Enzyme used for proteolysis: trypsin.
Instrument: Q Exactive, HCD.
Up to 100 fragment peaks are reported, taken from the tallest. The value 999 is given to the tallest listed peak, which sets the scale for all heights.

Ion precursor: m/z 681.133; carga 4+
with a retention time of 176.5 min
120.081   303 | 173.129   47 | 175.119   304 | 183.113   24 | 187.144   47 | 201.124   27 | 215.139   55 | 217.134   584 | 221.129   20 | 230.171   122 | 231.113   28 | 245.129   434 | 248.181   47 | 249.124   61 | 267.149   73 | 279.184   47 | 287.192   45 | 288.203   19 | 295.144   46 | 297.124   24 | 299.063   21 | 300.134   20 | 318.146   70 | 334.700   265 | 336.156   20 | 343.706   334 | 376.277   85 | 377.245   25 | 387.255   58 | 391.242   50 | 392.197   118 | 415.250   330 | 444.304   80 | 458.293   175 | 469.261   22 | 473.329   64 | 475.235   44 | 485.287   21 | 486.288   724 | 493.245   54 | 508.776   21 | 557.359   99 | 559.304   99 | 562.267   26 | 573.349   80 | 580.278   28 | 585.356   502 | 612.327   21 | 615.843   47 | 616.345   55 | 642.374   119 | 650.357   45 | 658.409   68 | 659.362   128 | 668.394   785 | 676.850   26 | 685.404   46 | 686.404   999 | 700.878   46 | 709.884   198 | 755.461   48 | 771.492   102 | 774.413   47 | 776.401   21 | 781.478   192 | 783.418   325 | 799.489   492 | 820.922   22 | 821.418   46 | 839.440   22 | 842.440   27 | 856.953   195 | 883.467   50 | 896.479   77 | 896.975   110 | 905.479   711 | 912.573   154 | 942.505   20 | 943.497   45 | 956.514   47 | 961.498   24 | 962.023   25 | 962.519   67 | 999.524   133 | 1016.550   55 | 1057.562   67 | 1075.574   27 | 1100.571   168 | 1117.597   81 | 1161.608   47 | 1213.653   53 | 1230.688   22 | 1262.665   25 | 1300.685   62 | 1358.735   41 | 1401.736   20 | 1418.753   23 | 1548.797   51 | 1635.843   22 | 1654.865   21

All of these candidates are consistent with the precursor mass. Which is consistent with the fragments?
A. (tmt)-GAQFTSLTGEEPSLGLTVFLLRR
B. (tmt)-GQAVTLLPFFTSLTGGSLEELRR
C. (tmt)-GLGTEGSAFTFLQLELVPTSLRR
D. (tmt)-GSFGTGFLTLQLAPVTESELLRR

Choice B, (tmt)-GQAVTLLPFFTSLTGGSLEELRR. Matched b and y fragment ions: 4 for A, 23 for B, 4 for C and 4 for D.

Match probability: 99%
Assignments: 120.081 [F immonium]; 173.129 [internal VT-CO]; 175.119 [y1]; 183.113 [internal VT-H2O]; 187.144 [internal TL-CO]; 201.124 [internal VT]; 215.139 [internal TL]; 217.134 [internal PF-CO]; 221.129 [internal FT-CO]; 230.171 [cleaved tag]; 231.113 [internal FT-H2O]; 245.129 [internal PF]; 249.124 [internal FT]; 267.149 [internal FF-CO]; 287.192 [b1]; 295.144 [internal FF]; 318.146 [internal FTS-H2O]; 336.156 [internal FTS]; 387.255 [a2]; 392.197 [internal PFF]; 415.250 [b2]; 444.304 [y3]; 458.293 [a3]; 469.261 [b3-NH3]; 486.288 [b3]; 493.245 [internal PFFT]; 508.776 [y9++]; 557.359 [a4]; 559.304 [y10++]; 573.349 [y4]; 580.278 [internal PFFTS]; 585.356 [b4]; 615.843 [y11++]; 616.345 [y11++ 13C]; 650.357 [y12-H2O++]; 658.409 [a5]; 659.362 [y12++]; 668.394 [b5-H2O]; 686.404 [b5]; 700.878 [y13-H2O++]; 709.884 [y13++]; 771.492 [a6]; 774.413 [y14-H2O++]; 781.478 [b6-H2O]; 783.418 [y14++]; 799.489 [b6]; 856.953 [y15++]; 896.479 [y16-H2O++]; 896.975 [y16-H2O++ 13C]; 905.479 [y16++]; 912.573 [b7]; 942.505 [y8-NH3]; 962.023 [y17++]; 999.524 [y9-NH3]; 1016.550 [y9]; 1100.571 [y10-NH3]; 1117.597 [y10]; 1213.653 [y11-NH3]; 1230.688 [y11]; 1300.685 [y12-NH3]; 1401.736 [y13-NH3]; 1418.753 [y13]; 1548.797 [y14-NH3]